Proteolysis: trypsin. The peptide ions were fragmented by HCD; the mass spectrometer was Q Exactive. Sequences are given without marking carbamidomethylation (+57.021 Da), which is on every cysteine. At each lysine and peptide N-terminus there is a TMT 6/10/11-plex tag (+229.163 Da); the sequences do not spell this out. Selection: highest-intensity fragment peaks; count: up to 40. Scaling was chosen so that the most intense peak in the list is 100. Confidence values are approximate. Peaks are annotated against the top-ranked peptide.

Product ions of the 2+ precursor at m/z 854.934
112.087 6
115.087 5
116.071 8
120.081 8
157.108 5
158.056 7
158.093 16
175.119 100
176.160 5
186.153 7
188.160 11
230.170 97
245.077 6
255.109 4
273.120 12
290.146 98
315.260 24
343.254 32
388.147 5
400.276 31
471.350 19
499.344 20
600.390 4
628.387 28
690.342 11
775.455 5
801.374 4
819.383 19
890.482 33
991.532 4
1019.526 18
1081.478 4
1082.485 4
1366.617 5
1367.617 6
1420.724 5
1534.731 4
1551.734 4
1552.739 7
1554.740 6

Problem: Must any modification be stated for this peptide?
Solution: No, none.

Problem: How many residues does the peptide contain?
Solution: Peptide length = 13 residues.

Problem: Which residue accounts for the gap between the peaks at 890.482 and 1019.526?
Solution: The peaks are 129.044 apart, matching glutamate (E) with residue mass 129.043.

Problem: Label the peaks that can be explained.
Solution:
175.119,y1
290.146,y2
230.170,cleaved tag
890.482,b6
343.254,b1
400.276,b2
628.387,b4
315.260,a1
499.344,b3
471.350,a3
819.383,y7
1019.526,b7
158.093,y1-NH3
273.120,y2-NH3
690.342,y6
120.081,imm F
245.077,DE internal
112.087,imm R-NH3
1367.617,y12 isotope
775.455,b5
157.108,y1-H2O
1366.617,y12
388.147,y3-NH3
600.390,a4
1082.485,y9 isotope
991.532,a7
1081.478,y9
801.374,y7-H2O

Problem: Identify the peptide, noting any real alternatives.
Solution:
* LGVEFDEITADDR [0.99]